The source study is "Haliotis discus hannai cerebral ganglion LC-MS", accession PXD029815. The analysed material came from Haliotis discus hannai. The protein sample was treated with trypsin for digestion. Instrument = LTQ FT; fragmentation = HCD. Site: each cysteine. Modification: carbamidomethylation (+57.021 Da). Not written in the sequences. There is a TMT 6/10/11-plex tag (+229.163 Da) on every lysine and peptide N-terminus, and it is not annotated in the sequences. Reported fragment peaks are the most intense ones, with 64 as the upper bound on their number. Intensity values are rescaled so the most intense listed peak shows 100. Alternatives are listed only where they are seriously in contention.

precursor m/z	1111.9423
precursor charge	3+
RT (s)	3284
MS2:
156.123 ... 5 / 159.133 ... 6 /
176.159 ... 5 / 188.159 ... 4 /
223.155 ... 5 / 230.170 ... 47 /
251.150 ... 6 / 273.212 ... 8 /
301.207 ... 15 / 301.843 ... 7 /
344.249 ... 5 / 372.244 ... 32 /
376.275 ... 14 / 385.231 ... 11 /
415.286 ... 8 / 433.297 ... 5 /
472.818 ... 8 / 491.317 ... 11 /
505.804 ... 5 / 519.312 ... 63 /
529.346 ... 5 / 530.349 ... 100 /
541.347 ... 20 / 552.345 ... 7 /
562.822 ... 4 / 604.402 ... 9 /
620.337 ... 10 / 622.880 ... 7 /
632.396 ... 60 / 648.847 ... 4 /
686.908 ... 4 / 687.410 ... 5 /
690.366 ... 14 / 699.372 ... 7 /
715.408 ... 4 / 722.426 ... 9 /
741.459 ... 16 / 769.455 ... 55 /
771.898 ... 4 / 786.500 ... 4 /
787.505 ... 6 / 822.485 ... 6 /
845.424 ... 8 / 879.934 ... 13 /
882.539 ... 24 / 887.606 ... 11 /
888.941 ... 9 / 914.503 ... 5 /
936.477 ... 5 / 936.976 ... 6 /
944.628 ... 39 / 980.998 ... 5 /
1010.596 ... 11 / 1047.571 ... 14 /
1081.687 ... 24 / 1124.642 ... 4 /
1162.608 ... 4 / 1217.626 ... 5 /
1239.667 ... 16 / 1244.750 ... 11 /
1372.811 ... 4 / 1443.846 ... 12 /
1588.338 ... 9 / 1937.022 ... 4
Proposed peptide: AAFLHIQNDGTYESIAQYHGKPGK via the M+1 peak, very strong, 99%
Mods: only the fixed ones
Molecular formula: C143[13C]12H237N36[15N]3O42
Calculated monoisotopic mass: 3331.7922 Da
Matched intensity: 93%
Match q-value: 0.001
Protein match: Hemocyanin type 1 (A0A7R6RYX0)
Location: 1292-1315
Stretches of unproven order: Y12-E13
Labelled peaks: internal-LH-CO at 223.155 | intact tag at 230.170 | internal-LH at 251.150 | a1 at 273.212 | b1 at 301.207 | a2 at 344.249 | b2 at 372.244 | y1 at 376.275 | b5^2+ at 385.231 | y2-H2O at 415.286 | y2 at 433.297 | y5^2+ at 472.818 | a3 at 491.317 | b7^2+ at 505.804 | b3 at 519.312 | y3 at 530.349 | y6^2+ at 541.347 | internal-HGK at 552.345 | b8^2+ at 562.822 | a4 at 604.402 | b9^2+ at 620.337 | y7^2+ at 622.880 | b4 at 632.396 | b10^2+ at 648.847 | y8^2+ at 686.908 | y8^2+ M+1 at 687.410 | b11-H2O^2+ at 690.366 | b11^2+ at 699.372 | internal-YHGK at 715.408 | y9^2+ at 722.426 | a5 at 741.459 | b5 at 769.455 | b12-H2O^2+ at 771.898 | y11^2+ at 822.485 | b13^2+ at 845.424 | b14-H2O^2+ at 879.934 | b6 at 882.539 | y4 at 887.606 | b14^2+ at 888.941 | b15-H2O^2+ at 936.477 | b15-NH3^2+ at 936.976 | y5 at 944.628 | b16^2+ at 980.998 | b7 at 1010.596 | y15^2+ at 1047.571 | y6 at 1081.687 | b8 at 1124.642 | y18-NH3^2+ at 1217.626 | b9 at 1239.667 | y7 at 1244.750 | y8 at 1372.811 | y9 at 1443.846